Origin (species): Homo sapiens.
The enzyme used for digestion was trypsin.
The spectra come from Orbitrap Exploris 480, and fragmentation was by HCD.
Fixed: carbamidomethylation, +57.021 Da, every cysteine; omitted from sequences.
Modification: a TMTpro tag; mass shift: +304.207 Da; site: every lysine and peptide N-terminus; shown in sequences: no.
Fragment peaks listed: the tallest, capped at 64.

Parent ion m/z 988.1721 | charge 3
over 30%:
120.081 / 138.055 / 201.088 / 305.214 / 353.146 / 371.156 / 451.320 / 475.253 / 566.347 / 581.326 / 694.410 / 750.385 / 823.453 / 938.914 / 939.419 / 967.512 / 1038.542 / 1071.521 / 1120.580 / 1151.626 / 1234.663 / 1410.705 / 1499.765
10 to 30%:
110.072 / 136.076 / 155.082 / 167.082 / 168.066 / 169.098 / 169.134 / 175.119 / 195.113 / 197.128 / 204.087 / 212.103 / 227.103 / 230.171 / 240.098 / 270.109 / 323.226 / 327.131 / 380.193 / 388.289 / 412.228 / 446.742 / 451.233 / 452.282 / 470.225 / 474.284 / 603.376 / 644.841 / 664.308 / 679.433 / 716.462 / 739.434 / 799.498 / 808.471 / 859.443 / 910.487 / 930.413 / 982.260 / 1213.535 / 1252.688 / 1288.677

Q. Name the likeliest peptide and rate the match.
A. FELESGALTLPGGPAAS(+79.97)GDELDK
Assignment confidence: 0.99

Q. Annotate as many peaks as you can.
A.
451.320 → y1
566.347 → y2
679.433 → y3
808.471 → y4
452.282 → b1
581.326 → b2
694.410 → b3
823.453 → b4
910.487 → b5
967.512 → b6
1038.542 → b7
1151.626 → b8
1252.688 → b9
1120.580 → y8-H3PO4
1288.677 → y10-H3PO4
644.841 → y10-H3PO4++
1499.765 → y13-H3PO4
750.385 → y13-H3PO4++
1234.663 → b9-H2O
155.082 → internal-PG
169.098 → internal-PA
212.103 → internal-PGG
380.193 → internal-PGGPA
451.233 → internal-PGGPAA
120.081 → imm. F
305.214 → whole tag

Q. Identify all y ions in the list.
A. y1, y2, y3 and y4.

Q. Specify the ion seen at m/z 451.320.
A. m/z 451.320 is labelled y1, which refers to the last residue (K), charge 1+.

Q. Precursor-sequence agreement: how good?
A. The mass error is +2.5 ppm, as the calculated m/z is 988.1696.